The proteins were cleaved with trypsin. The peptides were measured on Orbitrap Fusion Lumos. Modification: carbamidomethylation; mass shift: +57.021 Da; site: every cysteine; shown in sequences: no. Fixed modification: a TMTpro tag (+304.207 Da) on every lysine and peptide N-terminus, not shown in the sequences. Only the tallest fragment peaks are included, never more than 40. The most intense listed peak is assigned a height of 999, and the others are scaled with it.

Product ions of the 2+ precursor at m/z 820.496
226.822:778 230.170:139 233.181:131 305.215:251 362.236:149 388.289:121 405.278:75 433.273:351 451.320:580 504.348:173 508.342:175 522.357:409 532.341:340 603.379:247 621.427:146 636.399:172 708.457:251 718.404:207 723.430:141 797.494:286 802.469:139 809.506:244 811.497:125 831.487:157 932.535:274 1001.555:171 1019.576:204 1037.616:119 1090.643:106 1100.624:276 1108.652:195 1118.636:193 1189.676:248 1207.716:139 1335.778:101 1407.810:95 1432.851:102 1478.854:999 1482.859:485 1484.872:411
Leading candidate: GAVAS[+27.9949]LTSVAK - very likely
Mods: formylation on S5 | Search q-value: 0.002 | Measured neutral mass: 1638.977 Da
Peak identities: whole tag 305.215; b1 362.236; a2 405.278; b2 433.273; y1 451.320; a3 504.348; y2 522.357; b3 532.341; b4 603.379; y3 621.427; y4 708.457; b5 718.404; y5 809.506; prec-H2O(2+) 811.497; b6 831.487; b7 932.535; b8-H2O 1001.555; b8 1019.576; y7 1037.616; y8-H2O 1090.643; b9-H2O 1100.624; y8 1108.652; b9 1118.636; b10 1189.676; y9 1207.716